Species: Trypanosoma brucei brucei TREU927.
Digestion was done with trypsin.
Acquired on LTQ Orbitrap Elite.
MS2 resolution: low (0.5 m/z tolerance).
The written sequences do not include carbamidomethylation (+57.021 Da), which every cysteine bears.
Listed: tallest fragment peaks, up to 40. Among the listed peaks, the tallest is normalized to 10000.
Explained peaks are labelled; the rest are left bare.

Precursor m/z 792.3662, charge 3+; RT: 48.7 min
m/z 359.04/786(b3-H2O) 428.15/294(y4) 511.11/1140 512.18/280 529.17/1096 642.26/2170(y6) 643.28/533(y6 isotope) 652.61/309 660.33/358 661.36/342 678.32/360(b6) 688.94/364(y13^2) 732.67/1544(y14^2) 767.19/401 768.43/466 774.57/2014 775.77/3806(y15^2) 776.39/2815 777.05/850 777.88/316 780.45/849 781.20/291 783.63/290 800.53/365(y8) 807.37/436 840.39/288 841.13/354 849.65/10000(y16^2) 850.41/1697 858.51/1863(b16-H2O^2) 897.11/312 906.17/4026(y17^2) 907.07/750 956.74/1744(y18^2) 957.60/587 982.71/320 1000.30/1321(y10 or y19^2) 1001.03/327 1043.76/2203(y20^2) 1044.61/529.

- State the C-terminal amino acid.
  That is lysine (K).

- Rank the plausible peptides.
    ECSSTLFSSNDFTVASTLGSHK (very high, 99%)

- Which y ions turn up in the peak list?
  y4, y6, y8, y13, y14, y15, y16, y17, y18 and y20.

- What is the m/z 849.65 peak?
  m/z 849.65 is identified as y16^2, representing the last 16 residues (FSSNDFTVASTLGSHK), charge 2+.